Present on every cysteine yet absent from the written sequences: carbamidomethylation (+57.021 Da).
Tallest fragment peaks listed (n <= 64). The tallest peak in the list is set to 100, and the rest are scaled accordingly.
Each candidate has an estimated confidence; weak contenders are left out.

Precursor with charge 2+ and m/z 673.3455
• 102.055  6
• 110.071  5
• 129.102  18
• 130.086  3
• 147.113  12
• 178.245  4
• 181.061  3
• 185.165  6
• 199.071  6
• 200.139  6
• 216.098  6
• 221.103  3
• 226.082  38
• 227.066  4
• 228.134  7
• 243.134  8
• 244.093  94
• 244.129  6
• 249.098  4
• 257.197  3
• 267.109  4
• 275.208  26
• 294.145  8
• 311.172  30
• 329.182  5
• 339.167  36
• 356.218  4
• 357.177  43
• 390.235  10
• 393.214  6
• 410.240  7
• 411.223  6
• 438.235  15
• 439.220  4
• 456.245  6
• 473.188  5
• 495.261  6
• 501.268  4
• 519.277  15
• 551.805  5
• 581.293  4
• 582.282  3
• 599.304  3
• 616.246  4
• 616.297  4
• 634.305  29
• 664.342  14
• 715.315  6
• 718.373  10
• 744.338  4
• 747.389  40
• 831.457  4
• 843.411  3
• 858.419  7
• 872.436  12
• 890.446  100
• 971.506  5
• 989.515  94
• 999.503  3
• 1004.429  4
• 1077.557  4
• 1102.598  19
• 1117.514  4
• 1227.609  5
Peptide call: ENIVE[+14.0157]LDEDKK 90%
Mods: methylation on E5 | Chemical formula: C57H96N14O23 | Theoretical neutral mass: 1344.6773 Da | Measured neutral mass: 1344.676 Da | Residues whose order the peaks leave open: E1-N2
Labelled peaks:
147.11 → y(1)
275.21 → y(2)
390.24 → y(3)
519.28 → y(4)
634.31 → y(5)
747.39 → y(6)
890.45 → y(7)
989.52 → y(8)
495.26 → y(8)^2
1102.60 → y(9)
551.81 → y(9)^2
244.09 → b(2)
357.18 → b(3)
456.25 → b(4)
599.30 → b(5)
129.10 → y(1)-18
130.09 → y(1)-17
257.20 → y(2)-18
501.27 → y(4)-18
616.30 → y(5)-18
872.44 → y(7)-18
971.51 → y(8)-18
226.08 → b(2)-18
227.07 → b(2)-17
339.17 → b(3)-18
438.24 → b(4)-18
439.22 → b(4)-17
581.29 → b(5)-18
582.28 → b(5)-17
102.06 → a(1)
216.10 → a(2)
329.18 → a(3)
664.34 → prec-18^2
200.14 → internal NI-28
228.13 → internal NI
243.13 → internal VE[+14.0157]
244.13 → internal DK
356.22 → internal IVE[+14.0157]
473.19 → internal LDED

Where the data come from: The biological source of the sample is Prevotella intermedia ATCC 25611 = DSM 20706. Sample details: strain: ATCC 25611. Proteolysis was carried out with trypsin. Instrument of acquisition: Orbitrap Fusion Lumos.